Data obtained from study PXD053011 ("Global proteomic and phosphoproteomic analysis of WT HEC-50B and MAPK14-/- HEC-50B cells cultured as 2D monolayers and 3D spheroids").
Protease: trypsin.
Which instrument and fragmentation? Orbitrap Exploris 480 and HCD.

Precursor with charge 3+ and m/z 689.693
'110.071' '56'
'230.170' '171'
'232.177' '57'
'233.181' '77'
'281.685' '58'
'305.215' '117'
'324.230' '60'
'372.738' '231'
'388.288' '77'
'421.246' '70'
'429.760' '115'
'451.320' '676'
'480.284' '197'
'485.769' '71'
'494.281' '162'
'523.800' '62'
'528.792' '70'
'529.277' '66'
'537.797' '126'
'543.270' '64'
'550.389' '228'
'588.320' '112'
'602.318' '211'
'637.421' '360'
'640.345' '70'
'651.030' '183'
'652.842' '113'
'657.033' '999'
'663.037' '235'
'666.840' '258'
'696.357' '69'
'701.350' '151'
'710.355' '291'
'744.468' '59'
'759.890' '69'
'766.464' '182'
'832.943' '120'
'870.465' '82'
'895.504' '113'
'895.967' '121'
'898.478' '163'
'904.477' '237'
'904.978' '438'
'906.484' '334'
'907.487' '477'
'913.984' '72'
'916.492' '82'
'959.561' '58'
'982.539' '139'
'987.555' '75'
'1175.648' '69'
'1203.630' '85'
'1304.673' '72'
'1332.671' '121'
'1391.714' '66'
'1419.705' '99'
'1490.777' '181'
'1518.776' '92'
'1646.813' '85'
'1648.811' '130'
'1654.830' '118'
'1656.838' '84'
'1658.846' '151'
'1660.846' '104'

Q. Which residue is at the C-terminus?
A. Lysine (K).

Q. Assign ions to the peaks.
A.
281.685	b_2(2+)
305.215	intact tag
372.738	b_4-H3PO4(2+)
429.760	b_5-H3PO4(2+)
451.320	y_1
494.281	b_6-H3PO4(2+)
537.797	b_7-H3PO4(2+)
543.270	b_6(2+)
550.389	y_2
602.318	b_8-H3PO4(2+)
637.421	y_3
657.033	parent-H3PO4(3+)
666.840	b_9-H3PO4(2+)
710.355	b_10-H3PO4(2+)
744.468	b_4-H3PO4
759.890	b_11-H3PO4(2+)
766.464	y_4
895.504	y_5
982.539	y_6
987.555	b_6-H3PO4
1203.630	b_8-H3PO4
1332.671	b_9-H3PO4
1419.705	b_10-H3PO4
1518.776	b_11-H3PO4

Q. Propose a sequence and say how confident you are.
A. (+304.21)-RTLS(+79.97)NESEESVK(+304.21) (confidence 0.98)

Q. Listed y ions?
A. y1, y2, y3, y4, y5 and y6.

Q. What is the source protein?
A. Lysine-specific demethylase 2B (KDM2B, Q8NHM5), residues 471 to 482.